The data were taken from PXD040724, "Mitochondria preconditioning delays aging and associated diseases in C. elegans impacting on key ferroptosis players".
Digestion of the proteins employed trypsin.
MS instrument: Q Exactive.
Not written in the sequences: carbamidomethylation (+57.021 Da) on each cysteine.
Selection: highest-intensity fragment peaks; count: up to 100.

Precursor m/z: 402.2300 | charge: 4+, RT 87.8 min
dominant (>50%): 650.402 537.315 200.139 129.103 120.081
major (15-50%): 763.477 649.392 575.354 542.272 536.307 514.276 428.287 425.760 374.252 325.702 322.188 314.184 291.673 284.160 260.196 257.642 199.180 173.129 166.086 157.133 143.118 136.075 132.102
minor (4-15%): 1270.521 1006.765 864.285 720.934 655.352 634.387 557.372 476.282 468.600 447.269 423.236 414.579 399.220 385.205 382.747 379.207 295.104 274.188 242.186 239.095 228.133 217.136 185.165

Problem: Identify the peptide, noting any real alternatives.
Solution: ALHGYLTSLLYAKR [90%]

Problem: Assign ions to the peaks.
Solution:
ion	m/z
imm(Y)	136.08
a2	157.13
b3	322.19
y5++	325.70
y3	374.25
b4	379.21
y7++	425.76
y8++	476.28
a5	514.28
y4	537.32
b5	542.27
y5	650.40
b6	655.35
y6	763.48